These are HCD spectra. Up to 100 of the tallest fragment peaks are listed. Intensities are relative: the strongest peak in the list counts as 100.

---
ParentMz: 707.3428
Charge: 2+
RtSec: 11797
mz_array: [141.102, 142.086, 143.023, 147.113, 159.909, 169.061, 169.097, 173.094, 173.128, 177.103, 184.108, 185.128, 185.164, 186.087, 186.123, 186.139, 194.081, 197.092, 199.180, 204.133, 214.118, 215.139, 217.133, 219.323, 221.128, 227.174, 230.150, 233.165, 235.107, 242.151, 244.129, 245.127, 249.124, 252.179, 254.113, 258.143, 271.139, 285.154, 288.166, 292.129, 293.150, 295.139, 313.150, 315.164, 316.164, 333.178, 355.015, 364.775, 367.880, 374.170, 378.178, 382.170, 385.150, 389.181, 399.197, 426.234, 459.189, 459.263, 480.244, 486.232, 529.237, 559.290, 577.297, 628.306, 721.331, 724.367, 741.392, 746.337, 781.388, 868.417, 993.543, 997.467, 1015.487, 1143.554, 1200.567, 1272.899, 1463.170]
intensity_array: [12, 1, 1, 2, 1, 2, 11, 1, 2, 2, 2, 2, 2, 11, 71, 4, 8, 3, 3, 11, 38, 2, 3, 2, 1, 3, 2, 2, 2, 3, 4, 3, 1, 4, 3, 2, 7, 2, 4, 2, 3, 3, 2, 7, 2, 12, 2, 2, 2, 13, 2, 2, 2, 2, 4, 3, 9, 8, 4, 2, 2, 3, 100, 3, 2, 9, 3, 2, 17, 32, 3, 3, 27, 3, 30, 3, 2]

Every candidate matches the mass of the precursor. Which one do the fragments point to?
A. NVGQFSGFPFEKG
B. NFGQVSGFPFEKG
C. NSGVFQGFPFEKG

A

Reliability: almost certain, 99%
Explained peaks:
186.09: internal GQ
186.12: a2
197.09: b2-NH3
204.13: y2
214.12: b2
217.13: internal FP-CO
230.15: internal EK-CO
235.11: internal FS
245.13: internal FP
254.11: b3-NH3
258.14: internal EK
271.14: b3
285.15: internal VGQ
292.13: internal FSG
315.16: y3-H2O
333.18: y3
374.17: internal PFE
382.17: b4-NH3
389.18: internal SGFP
399.20: b4
480.24: y4
529.24: b5-NH3
559.29: y5-H2O
577.30: y5
724.37: y6
781.39: y7
868.42: y8
997.47: y9-H2O
1015.49: y9
1143.55: y10
1200.57: y11